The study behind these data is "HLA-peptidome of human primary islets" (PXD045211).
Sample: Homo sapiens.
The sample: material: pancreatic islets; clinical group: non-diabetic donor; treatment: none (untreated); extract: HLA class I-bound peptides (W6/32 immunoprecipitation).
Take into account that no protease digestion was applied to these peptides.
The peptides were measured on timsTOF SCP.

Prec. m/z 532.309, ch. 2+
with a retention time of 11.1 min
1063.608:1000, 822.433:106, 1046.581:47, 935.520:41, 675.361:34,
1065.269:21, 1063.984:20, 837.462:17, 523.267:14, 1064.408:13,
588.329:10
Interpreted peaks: 588.329: y5, 675.361: y6, 822.433: y7, 935.520: y8, 1063.608: prec
Suggested sequence: KIFSGRKPM
Confidence: fairly high
Also possible: none close
Modified residues: none
Explained intensity: 90%
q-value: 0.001
From protein: Carnitine O-palmitoyltransferase 1, liver isoform (CPT1A, P50416)
Precursor neutral mass: 1062.603 Da